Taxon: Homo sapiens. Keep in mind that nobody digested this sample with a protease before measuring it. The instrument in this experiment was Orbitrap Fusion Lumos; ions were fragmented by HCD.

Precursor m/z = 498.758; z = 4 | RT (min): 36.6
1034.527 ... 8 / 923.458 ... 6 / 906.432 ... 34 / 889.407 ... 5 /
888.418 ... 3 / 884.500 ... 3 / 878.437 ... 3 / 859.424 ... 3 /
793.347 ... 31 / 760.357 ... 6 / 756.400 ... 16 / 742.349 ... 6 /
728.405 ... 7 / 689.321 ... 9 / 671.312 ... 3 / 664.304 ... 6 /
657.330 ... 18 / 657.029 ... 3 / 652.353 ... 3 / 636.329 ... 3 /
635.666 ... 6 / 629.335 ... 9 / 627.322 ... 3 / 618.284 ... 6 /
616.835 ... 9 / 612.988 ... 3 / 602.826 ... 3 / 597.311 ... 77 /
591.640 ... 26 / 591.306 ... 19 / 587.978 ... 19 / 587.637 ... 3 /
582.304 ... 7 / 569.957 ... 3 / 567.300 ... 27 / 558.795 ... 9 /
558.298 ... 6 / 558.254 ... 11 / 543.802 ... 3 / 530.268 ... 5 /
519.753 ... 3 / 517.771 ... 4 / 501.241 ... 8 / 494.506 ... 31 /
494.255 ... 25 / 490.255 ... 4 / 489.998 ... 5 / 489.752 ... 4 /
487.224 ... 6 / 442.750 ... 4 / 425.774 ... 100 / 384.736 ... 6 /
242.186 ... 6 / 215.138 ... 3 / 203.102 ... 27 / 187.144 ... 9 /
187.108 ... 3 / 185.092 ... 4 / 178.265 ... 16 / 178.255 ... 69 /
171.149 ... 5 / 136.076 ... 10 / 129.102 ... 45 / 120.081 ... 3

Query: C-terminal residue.
Serine, S.

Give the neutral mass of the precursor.
Computed: 1991.003 Da. Method: (m/z − 1.00728) × 4.

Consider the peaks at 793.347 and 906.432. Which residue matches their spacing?
The residue mass of leucine or isoleucine (L/I) is 113.084, which matches the gap of 113.085.

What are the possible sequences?
QRESYELKVVAADRGSPS
How sure: 99%

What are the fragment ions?
136.076 immonium Y
185.092 y2-H2O
203.102 y2
242.186 internal-LK
494.255 prec-H2O(4+)
494.506 prec-NH3(4+)
501.241 b4
517.771 b8(2+)
543.802 y11(2+)
558.298 b9-H2O(2+)
567.300 b9(2+)
569.957 y16(3+)
597.311 b16(3+)
616.835 b10(2+)
618.284 y6
652.353 b11(2+)
664.304 b5
671.312 y7-H2O
689.321 y7
742.349 y8-H2O
760.357 y8
793.347 b6
859.424 y9
878.437 a7
888.418 b7-H2O
889.407 b7-NH3
906.432 b7
1034.527 b8